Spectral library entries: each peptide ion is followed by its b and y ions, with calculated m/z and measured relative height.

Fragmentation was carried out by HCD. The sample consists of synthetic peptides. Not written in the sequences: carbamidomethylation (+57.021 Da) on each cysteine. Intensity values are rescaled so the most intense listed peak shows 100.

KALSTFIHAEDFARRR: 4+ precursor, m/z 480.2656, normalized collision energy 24
353.217 38 y5++
386.536 38 y9+++
449.761 12 b8++
475.252 12 y7++
510.770 38 y8++
535.946 25 y13+++
573.641 50 y14+++
579.300 62 y9++
597.320 100 y15+++
607.314 25 b11++
648.372 12 b6
803.416 12 y13++

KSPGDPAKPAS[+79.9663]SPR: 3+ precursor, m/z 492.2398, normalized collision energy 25
175.119 1 y1
216.134 18 b2
272.172 87 y2
291.648 2 b6++
327.166 1 b7++
347.650 55 y6++
391.214 2 b8++
411.697 9 y7++
439.740 2 b9++
475.259 2 b10++
485.235 57 b5
495.742 94 y9++
526.202 2 y4
602.274 6 b12++
630.293 100 y12++
653.325 45 b7
673.809 60 y13++
694.292 76 y6
781.420 20 b8
822.387 2 y7
990.477 3 y9

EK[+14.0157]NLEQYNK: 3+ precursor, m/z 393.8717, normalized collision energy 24
147.113 27 y1
261.156 40 y2
386.203 44 b3
424.219 93 y3
499.287 73 b4
517.251 8 b8++
525.783 8 y8++
552.278 100 y4
628.330 36 b5
681.320 19 y5

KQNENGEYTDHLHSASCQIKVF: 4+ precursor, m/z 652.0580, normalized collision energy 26
166.086 100 y1
265.155 50 y2
393.250 33 y3
506.334 33 y4
551.913 33 b14+++
575.592 33 b15+++
602.626 33 y15+++
604.603 33 b16+++
634.392 17 y5
657.947 17 b17+++
664.648 17 y17+++
671.311 33 b6
700.633 83 b18+++
713.867 33 y12++
738.327 33 b19+++
771.380 50 y13++
781.026 17 b20+++
783.850 17 b13++
794.423 17 y6
800.353 67 b7
814.049 50 b21+++
821.904 67 y14++
826.377 17 y21+++
881.455 50 y7
903.436 100 y15++
906.401 33 b16++
1050.445 33 b18++
1106.987 17 b19++

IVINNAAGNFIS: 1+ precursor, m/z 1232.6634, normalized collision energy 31
213.160 93 b2
326.244 19 b3
440.287 28 b4
554.330 36 b5
625.367 100 b6
696.404 24 b7
753.425 13 b8
867.468 29 b9
1014.537 66 b10

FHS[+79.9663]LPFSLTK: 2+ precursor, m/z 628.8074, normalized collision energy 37
147.113 50 y1
248.160 44 y2
285.135 100 b2
361.245 11 y3
448.277 17 y4
452.133 6 b3
555.273 15 y9++
565.217 3 b4
595.345 6 y5
662.270 3 b5
692.398 46 y6
805.482 16 y7
896.370 3 b7
972.480 5 y8

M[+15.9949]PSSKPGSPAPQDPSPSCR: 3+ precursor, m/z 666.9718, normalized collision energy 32
175.119 2 y1
245.095 7 b2
260.121 2 y4++
332.127 2 b3
352.163 6 y6++
419.159 1 b4
443.210 2 b9++
478.729 4 b10++
519.234 11 y4
522.232 30 y9++
527.255 1 b11++
547.254 4 b5
591.285 1 b12++
606.266 8 y5
648.798 2 b13++
703.319 100 y6
726.830 3 y14++
788.361 3 b8
818.346 21 y7
877.910 3 y17++
926.436 2 y18++
946.405 9 y8
956.451 11 b10
1043.458 27 y9
1114.495 2 y10
1211.547 2 y11
1296.589 2 b13
1452.654 2 y14